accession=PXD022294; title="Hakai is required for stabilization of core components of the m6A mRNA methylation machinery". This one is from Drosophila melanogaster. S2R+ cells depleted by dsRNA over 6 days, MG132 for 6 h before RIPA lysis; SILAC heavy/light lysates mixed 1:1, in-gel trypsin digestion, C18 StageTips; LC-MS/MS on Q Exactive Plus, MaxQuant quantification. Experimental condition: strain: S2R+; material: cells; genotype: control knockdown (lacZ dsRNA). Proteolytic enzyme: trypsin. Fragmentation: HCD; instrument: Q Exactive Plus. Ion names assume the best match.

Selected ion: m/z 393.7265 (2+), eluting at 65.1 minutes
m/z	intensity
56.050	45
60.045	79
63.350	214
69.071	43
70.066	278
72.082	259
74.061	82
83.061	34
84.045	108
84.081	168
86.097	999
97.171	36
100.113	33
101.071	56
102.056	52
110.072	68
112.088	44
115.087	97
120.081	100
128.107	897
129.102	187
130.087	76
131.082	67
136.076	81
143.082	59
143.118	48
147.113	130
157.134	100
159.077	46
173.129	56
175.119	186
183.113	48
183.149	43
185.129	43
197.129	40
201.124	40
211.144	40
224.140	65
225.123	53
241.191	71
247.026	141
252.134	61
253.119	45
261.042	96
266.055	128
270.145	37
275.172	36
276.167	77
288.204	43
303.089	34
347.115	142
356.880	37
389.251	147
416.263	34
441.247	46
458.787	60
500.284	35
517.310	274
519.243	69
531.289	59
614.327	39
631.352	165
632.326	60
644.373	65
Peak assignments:
84.045: imm. Q-NH3
86.097: imm. L/I
101.071: imm. Q
112.088: imm. R-NH3
115.087: a_2
143.082: b_2
175.119: y_1
288.204: y_2
416.263: y_3
531.289: y_4
644.373: y_5
Ranking:
- AALDQLR (confidence 98%)
Modified residues: none
Error: -1.4 ppm
Share of listed intensity explained: 25%
Cleavages seen: 5 of 6
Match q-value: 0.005